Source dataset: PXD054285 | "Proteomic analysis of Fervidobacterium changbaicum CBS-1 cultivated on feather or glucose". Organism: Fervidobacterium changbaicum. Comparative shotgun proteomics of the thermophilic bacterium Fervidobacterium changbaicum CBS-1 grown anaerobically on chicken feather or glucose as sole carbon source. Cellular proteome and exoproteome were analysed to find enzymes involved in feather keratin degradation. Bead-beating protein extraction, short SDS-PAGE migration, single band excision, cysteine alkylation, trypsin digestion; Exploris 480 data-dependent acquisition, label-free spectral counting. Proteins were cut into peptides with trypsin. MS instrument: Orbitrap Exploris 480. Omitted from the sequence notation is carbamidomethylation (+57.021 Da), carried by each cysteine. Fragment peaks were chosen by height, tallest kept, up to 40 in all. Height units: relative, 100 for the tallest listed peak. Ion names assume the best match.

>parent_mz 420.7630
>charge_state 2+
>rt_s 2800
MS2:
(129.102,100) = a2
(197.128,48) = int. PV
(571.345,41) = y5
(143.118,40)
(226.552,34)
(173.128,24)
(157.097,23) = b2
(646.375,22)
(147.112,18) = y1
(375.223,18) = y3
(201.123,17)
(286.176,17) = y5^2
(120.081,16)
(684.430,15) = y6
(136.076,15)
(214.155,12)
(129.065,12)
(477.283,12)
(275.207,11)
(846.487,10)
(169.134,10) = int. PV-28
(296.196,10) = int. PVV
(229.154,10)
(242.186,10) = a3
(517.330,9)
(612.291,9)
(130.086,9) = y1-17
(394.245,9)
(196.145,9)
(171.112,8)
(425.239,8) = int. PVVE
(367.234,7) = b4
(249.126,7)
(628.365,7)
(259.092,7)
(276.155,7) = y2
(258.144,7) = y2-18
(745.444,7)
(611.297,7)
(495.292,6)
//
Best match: GVLPVVEK (99%)
Modifications: none
Formula: C39H69N9O11
Precursor error: -0.2 ppm
Share of listed intensity explained: 52%
Backbone bonds with an ion: 6 of 7
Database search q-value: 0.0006
Organism: Fervidobacterium changbaicum
Order taken from the database: G1-V2